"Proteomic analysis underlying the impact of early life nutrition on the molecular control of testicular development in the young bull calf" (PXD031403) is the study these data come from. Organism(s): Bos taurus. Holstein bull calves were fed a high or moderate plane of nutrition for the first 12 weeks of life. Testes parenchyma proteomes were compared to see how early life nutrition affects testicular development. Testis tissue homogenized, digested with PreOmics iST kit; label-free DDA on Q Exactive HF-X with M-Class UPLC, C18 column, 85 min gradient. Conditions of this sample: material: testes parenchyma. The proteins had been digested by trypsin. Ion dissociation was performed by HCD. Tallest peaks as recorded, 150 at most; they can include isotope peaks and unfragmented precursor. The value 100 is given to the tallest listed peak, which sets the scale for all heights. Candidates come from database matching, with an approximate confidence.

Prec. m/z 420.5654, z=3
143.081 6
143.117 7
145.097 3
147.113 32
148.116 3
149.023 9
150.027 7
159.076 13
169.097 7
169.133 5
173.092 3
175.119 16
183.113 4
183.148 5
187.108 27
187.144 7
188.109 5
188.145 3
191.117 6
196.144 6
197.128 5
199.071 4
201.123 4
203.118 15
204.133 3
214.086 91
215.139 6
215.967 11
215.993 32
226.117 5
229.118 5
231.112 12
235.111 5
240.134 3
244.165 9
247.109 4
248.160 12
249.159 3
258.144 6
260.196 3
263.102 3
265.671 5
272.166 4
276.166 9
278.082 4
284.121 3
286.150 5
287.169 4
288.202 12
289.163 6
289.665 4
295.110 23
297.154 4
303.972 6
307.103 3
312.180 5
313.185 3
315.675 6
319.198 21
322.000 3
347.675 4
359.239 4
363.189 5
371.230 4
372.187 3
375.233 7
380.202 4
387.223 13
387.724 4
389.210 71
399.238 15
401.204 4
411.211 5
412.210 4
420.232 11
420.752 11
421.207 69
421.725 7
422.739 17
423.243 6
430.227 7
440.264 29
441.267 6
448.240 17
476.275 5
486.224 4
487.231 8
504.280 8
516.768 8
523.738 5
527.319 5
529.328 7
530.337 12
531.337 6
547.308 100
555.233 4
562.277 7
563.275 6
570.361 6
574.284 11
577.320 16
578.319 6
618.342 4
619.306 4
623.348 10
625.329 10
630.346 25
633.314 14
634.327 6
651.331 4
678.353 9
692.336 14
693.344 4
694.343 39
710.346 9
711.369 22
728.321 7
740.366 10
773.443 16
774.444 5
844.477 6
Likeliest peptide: TGSAVAPVHPPAR [90%]
Formula: C55H90N18O16 | Bond coverage: 6 of 12 | Protein: Proline, glutamate and leucine rich protein 1 (PELP1, E1BDV5) | Protein positions: 150-162 | Protein's organism: Bos taurus | Residues whose order the peaks leave open: T1-G2, S3-V5, P7-V8, P10-A12
What each peak is:
159.076	b2
175.119	y1
289.163	y5++
289.665	y5++ isotope
387.223	y7++
387.724	y7++ isotope
422.739	y8++
423.243	y8++ isotope
440.264	y4
441.267	y4 isotope
577.320	y5
578.319	y5 isotope
630.346	parent++
773.443	y7
774.444	y7 isotope
844.477	y8
Probable second peptide in the scan: FM[+15.9949]VEATK (2+, m/z 421.21): y1 147.113, y2 248.160, b2 295.110, y3 319.198, y4 448.240, y5 547.308, y6 694.343